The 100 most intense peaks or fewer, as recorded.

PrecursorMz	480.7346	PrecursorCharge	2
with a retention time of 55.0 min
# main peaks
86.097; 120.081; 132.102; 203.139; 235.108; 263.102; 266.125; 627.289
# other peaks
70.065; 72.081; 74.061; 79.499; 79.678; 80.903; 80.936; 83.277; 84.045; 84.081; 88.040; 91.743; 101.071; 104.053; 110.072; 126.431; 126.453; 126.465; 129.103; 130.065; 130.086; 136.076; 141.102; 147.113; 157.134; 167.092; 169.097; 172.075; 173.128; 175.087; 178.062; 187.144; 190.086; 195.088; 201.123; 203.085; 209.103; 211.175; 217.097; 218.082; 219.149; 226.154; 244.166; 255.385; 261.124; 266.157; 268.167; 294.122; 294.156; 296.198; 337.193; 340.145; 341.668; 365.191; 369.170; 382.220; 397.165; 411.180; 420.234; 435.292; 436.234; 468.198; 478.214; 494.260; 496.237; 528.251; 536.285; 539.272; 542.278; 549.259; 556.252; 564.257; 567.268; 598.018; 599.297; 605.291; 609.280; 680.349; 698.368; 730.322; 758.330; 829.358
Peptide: DFVGHAMAL
Reliability: firm, 99%
Elemental formula: C43H65N11O12S
Calculated monoisotopic mass: 959.4535 Da
Matched intensity: 76%
Backbone bonds with an ion: 7 of 8
Taxon: Sordaria macrospora
Peptide ends: one end was not made by the enzyme
Ion assignments:
* 235.108 = a2
* 86.097 = imm(L/I)
* 132.102 = y1
* 120.081 = imm(F)
* 627.289 = b6
* 263.102 = b2
* 203.139 = y2
* 266.125 = int(GHA)
* 365.191 = int(VGHA)
* 294.156 = int(VGH)
* 599.297 = y6
* 72.081 = imm(V)
* 758.330 = b7
* 110.072 = imm(H)
* 556.252 = b5
* 698.368 = y7
* 397.165 = int(GHAM)
* 195.088 = int(GH)
* 829.358 = b8
* 209.103 = int(HA)
* 104.053 = imm(M)
* 88.040 = a1
* 167.092 = int(GH-CO)
* 542.278 = y5
* 203.085 = int(AM)
* 609.280 = b6-H2O
* 411.180 = int(HAMA)
* 340.145 = int(HAM)

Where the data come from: The analysed material came from Sordaria macrospora. Sample details: strain: R19027 (wild type); genotype: wild type; genome: PRJNA391581; material: mycelium; time: 7 days; medium: BMM liquid medium; method: trypsin digestion, pH 8. The digesting enzyme was trypsin.